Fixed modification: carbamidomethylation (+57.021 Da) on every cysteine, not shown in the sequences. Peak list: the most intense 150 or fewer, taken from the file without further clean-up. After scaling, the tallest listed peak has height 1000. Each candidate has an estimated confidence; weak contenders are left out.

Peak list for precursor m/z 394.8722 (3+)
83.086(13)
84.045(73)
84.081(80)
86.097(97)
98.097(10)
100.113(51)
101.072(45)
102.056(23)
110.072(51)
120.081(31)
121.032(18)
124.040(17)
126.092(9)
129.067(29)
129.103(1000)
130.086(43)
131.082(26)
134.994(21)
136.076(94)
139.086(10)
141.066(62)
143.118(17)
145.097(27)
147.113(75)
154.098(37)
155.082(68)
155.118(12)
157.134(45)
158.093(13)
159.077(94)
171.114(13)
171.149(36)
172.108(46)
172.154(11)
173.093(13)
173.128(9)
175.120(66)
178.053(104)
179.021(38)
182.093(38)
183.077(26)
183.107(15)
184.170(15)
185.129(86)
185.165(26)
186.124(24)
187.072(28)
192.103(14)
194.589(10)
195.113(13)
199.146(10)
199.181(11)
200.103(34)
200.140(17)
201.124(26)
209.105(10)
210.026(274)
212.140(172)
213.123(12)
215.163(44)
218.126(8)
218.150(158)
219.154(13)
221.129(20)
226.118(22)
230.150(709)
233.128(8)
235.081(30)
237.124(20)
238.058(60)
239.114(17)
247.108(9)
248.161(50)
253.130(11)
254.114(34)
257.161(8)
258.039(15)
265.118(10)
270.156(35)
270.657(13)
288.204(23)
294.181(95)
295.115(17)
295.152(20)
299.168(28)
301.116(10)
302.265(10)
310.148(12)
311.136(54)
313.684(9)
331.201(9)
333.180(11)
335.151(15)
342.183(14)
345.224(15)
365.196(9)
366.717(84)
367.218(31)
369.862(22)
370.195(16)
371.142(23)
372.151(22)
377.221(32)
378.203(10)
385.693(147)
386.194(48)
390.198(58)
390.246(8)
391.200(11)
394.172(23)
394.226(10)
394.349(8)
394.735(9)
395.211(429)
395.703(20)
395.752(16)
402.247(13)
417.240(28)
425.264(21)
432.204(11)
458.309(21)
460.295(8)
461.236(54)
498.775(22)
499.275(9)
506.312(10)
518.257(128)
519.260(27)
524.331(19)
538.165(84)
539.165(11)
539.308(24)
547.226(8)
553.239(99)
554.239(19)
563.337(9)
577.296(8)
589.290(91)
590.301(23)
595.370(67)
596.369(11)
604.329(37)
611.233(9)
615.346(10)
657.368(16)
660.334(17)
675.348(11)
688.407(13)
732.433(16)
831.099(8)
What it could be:
* GEYTHAVHLR (confidence 0.90)
Modifications: none
Calculated monoisotopic mass: 1181.5942 Da
Intensity explained: 12%
Bond coverage: 8 of 9
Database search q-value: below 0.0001
Protein: RRM domain-containing protein (Esi_0003_0226, D7FW49)
Location: 42-51
Protein's organism: Ectocarpus siliculosus
Neutral mass: 1181.595 Da
Stretches of unproven order: G1-E2
Fragment assignments:
imm(L/I)	86.10
imm(Y)	136.08
a2+	159.08
y6++	366.72
imm(E-H2O)	84.05
y5+	595.37
y1+	175.12
imm(H)	110.07
y6++ isotope	367.22
y7++	417.24
b2+	187.07
imm(E)	102.06
y2+	288.20
y8++	498.78
y3+	425.26
y4+	524.33
y6+	732.43
y1-NH3+	158.09
y5+ isotope	596.37
y8++ isotope	499.28

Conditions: The material is from Ectocarpus siliculosus. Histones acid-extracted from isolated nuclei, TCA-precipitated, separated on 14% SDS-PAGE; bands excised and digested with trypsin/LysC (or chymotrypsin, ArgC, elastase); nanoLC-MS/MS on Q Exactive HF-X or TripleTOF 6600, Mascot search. Recorded for this sample: strain: Ec32; material: histones from isolated nuclei; extract: acid-extracted histones, SDS-PAGE gel band, protease digest. The digest was prepared with trypsin. Instrument and fragmentation method: Q Exactive HF-X, HCD.